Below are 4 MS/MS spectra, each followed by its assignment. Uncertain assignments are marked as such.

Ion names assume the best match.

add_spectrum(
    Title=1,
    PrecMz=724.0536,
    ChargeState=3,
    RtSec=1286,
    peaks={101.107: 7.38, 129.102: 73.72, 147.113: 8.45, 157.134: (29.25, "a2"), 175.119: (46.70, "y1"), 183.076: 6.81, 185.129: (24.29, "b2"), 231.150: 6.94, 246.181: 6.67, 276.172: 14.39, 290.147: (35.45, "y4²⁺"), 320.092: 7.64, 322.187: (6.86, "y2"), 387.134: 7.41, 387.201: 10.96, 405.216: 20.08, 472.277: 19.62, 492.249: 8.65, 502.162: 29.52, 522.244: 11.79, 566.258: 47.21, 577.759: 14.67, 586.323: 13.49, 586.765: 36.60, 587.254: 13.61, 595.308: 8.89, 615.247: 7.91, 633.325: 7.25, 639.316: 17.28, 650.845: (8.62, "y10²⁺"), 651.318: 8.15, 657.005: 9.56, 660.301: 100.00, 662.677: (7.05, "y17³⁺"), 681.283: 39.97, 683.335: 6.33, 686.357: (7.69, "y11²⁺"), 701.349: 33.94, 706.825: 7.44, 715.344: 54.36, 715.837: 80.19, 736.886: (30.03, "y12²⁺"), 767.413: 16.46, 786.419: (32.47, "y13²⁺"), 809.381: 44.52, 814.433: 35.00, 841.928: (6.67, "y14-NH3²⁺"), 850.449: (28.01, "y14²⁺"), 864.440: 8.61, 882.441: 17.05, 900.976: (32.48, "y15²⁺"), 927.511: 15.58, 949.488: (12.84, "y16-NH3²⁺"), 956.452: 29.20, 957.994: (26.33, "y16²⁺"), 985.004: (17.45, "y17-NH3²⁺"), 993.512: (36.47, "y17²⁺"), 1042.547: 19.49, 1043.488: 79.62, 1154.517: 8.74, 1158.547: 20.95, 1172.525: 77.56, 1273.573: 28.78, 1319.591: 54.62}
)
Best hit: ALANTQVTAHVITDRQEFR (confidence 99%)
Explained intensity: 24%
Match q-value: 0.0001
Organism: Methanococcus maripaludis
Order not shown by the fragments: A1-L2, H10-R15, Q16-E17
Probable co-eluting peptide: EAGM[Oxidation]DLIDNPEVK/2 at m/z 723.84, with y1 (147.113) | y2 (246.181) | y4 (472.277) | y5 (586.323) | y6 (701.349) | y7 (814.433) | y8 (927.511) | y9 (1042.547)

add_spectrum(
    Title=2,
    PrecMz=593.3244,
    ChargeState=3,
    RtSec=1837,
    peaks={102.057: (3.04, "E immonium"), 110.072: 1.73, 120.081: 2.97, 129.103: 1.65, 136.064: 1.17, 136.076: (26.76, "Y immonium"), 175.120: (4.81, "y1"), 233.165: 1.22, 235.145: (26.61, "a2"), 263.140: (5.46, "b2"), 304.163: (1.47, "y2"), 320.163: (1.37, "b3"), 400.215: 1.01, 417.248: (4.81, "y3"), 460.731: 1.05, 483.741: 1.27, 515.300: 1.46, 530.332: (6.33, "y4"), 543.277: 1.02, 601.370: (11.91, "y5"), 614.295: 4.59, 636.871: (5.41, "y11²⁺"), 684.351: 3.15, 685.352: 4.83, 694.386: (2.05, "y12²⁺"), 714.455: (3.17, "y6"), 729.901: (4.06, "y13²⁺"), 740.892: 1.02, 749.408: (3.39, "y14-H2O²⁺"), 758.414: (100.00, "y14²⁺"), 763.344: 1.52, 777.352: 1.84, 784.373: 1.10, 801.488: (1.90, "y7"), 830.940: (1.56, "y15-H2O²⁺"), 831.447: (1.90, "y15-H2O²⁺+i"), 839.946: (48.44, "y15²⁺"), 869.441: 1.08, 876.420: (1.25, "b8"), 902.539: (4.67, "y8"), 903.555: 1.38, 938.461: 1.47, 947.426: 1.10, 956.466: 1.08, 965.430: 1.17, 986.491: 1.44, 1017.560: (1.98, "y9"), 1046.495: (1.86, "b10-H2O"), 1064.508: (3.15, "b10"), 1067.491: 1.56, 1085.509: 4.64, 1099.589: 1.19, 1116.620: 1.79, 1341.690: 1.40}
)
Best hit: VYGADRVDTSLALLER (confidence 99%)
Explained intensity: 84%
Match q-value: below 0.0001
Organism: Methanococcus maripaludis
Order not shown by the fragments: R6-V7

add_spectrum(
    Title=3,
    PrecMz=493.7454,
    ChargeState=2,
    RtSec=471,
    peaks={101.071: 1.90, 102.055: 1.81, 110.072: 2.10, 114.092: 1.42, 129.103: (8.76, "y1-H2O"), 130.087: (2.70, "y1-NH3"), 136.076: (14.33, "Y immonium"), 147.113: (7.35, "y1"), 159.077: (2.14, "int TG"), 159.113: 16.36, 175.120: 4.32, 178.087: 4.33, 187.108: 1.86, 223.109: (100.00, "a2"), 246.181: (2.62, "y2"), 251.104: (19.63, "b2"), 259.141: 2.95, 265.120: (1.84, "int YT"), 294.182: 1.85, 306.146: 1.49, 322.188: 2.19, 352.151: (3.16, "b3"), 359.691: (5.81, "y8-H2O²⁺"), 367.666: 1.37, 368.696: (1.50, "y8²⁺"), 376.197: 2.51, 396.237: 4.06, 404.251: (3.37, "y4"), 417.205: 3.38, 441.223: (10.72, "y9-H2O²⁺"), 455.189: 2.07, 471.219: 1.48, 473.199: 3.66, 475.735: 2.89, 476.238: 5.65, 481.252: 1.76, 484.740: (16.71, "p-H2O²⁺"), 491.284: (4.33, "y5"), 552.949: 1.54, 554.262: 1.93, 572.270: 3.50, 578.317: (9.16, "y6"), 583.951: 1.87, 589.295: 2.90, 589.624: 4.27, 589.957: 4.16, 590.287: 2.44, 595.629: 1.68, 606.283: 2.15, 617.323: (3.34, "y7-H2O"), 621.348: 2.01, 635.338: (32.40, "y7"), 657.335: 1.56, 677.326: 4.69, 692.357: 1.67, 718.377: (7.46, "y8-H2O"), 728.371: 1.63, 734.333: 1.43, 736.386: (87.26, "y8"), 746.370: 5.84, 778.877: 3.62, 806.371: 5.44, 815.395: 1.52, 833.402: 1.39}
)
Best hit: SYTGSSGTVK (confidence 99%)
Explained intensity: 73%
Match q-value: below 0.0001
Organism: Methanococcus maripaludis
Order not shown by the fragments: S1-Y2, G7-T8
Probable co-eluting peptide: SVQVHDRDVKEAETNSR/4 at m/z 493.25, with y1 (175.120) | b2 (187.108) | y3 (376.197) | y5 (606.283) | y6 (677.326) | y7 (806.371)

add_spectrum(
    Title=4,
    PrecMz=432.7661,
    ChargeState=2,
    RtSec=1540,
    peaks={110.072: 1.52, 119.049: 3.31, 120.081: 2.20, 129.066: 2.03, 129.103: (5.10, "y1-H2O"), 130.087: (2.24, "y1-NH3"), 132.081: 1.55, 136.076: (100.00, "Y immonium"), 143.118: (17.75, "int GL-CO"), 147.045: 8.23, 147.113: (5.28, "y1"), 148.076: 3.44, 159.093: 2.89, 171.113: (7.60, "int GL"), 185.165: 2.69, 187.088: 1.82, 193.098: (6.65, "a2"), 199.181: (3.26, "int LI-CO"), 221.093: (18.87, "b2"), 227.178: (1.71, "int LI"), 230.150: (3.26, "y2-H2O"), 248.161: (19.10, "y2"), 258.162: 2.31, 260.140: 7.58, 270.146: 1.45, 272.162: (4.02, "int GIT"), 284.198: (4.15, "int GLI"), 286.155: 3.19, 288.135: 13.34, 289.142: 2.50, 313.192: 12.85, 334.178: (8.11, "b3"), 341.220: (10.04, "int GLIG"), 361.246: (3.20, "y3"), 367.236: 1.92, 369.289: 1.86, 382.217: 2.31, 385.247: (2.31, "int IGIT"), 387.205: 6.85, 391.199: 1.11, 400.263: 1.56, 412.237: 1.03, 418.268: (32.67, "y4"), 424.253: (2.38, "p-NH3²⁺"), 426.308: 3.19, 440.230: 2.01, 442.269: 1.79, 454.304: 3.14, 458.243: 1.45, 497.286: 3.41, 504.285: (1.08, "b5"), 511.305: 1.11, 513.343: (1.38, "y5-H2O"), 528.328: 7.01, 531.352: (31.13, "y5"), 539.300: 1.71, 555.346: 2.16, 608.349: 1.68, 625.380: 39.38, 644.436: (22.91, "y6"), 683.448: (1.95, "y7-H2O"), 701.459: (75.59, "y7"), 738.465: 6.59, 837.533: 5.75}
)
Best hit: YGLIGITK (confidence 80%); else YGLLGITK (confidence 20%)

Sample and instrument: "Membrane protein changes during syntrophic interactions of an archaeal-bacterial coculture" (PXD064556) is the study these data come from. Organisms in this study: Nitratidesulfovibrio vulgaris str. Hildenborough and Methanococcus maripaludis S2. Proteolytic enzyme: trypsin. Spectra were acquired by HCD fragmentation; the instrument was Orbitrap Exploris 480.